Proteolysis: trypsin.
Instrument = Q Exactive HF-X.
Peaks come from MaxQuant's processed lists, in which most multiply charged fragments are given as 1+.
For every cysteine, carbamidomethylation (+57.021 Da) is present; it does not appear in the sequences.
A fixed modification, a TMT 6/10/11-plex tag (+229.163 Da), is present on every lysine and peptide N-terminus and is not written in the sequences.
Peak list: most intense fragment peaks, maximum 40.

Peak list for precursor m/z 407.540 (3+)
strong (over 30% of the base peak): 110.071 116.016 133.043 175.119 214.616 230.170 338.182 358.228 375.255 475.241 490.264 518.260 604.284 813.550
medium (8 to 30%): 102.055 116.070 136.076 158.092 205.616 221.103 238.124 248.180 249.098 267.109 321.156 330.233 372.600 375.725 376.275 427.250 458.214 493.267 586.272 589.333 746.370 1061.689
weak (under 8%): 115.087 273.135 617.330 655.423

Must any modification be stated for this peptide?
No, nothing to report.

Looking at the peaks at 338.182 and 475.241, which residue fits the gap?
The residue matching the gap of 137.059 is histidine (H), residue mass 137.059.

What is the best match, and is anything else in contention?
QCVEHYR (99%)

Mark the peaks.
imm(H) (110.071); b2 (518.260); y1 (175.119); tag ion (230.170); b1 (358.228); y3 (475.241); y2 (338.182); y4 (604.284); a2 (490.264); imm(C(cam)) (133.043); y4-H2O (586.272); internal EH-H2O (249.098); a1 (330.233); y1-NH3 (158.092); internal EH (267.109); imm(Y) (136.076); y2-NH3 (321.156); imm(E) (102.055); b4 (746.370); y3²⁺ (238.124); a3 (589.333); y3-NH3 (458.214); b3 (617.330)

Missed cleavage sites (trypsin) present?
Zero.

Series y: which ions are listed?
y1, y2, y3 and y4.

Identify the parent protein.
Lysine-specific demethylase 5B (KDM5B, Q9UGL1), residues 613 to 619.